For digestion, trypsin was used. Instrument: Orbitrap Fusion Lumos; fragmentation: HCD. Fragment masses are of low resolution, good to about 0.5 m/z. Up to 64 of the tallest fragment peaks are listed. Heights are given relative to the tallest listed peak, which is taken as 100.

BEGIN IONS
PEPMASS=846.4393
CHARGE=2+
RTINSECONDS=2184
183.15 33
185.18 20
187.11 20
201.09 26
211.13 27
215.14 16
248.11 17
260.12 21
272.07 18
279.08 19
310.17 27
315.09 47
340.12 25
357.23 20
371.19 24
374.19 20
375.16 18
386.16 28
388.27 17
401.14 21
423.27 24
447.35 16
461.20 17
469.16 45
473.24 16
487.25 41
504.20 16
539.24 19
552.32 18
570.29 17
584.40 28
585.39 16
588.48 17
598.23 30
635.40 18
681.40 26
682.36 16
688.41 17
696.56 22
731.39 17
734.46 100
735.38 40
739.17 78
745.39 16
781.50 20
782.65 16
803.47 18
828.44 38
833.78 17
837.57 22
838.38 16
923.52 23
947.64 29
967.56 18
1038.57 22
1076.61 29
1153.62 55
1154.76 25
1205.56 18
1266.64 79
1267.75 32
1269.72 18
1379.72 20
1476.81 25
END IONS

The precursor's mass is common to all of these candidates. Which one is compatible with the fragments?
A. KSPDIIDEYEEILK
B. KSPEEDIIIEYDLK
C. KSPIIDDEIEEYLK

KSPIIDDEIEEYLK, labeled C. Count the b and y ions that match: 7 for A, 9 for B and 15 for C.

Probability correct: 99%
Peak assignments: y2 (260.12), y3 (423.27), y4 (552.32), b11++ (635.40), y5 (681.40), y12++ (739.17), parent-H2O++ (837.57), y7 (923.52), y8 (1038.57), y9 (1153.62), y9 isotope (1154.76), y10 (1266.64), y10 isotope (1267.75), b11 (1269.72), y11 (1379.72), y12 (1476.81)